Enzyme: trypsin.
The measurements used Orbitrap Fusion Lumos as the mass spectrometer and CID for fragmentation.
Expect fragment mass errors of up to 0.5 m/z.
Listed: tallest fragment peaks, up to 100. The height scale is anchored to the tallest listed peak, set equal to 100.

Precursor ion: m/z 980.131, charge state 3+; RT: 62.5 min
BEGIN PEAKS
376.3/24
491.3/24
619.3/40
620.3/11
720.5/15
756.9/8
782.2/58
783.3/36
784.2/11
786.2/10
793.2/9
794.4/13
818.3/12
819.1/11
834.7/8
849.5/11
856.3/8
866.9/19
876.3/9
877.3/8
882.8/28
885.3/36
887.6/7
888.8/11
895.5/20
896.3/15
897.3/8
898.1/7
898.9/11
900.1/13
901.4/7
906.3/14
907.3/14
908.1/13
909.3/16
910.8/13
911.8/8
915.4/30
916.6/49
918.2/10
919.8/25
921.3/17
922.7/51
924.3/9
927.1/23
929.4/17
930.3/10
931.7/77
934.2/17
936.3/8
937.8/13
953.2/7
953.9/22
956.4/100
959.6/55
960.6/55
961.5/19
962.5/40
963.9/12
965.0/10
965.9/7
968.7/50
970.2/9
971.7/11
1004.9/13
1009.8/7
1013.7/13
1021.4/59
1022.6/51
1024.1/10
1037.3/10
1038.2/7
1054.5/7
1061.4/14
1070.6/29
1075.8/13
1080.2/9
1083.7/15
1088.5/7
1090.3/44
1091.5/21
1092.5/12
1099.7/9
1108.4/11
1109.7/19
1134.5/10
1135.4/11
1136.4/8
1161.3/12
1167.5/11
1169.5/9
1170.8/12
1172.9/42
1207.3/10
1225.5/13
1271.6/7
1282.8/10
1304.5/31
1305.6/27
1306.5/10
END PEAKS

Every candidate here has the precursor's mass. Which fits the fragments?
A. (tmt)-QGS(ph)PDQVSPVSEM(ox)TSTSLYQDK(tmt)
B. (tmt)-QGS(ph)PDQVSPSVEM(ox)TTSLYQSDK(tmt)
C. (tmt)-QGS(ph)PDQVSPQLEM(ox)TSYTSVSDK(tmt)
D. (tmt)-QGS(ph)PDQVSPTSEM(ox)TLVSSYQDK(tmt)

Select A ((tmt)-QGS(ph)PDQVSPVSEM(ox)TSTSLYQDK(tmt)). Counting the matched b and y ions gives 15 for A, 9 for B, 7 for C and 11 for D.

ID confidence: very strong, 98%
Fragment matches: 376.3 (y1), 491.3 (y2), 619.3 (y3), 782.2 (y4), 895.5 (y5), 1083.7 (y7), 1271.6 (y9), 959.6 (y15 2+), 794.4 (b5), 1021.4 (b7), 1108.4 (b8), 1304.5 (b10), 885.3 (b14 2+), 620.3 (y3 13C), 783.3 (y4 13C), 1305.6 (b10 13C)